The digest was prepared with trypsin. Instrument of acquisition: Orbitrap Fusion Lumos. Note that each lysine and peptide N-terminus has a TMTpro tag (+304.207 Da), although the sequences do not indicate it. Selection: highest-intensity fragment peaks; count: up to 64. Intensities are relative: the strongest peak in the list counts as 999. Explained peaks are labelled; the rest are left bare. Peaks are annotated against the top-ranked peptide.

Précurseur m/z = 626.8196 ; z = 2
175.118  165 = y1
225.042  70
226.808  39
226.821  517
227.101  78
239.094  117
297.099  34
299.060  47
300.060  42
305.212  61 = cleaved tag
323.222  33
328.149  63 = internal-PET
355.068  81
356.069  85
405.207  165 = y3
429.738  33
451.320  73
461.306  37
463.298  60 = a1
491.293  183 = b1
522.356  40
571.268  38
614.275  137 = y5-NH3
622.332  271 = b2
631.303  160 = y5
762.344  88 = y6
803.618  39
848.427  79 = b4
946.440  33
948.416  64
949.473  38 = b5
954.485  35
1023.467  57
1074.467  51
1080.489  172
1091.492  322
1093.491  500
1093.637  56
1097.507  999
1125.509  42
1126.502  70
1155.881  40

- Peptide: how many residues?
  Its length is 7 residues.

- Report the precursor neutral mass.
  M = (m/z − 1.00728) × 2 = 1251.625 Da.

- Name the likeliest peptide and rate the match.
  #1 WMPETER | 99%

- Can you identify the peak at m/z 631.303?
  Assignment for m/z 631.303: y5, i.e. the last 5 residues (PETER), charge 1+.

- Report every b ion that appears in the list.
  b1, b2, b4 and b5.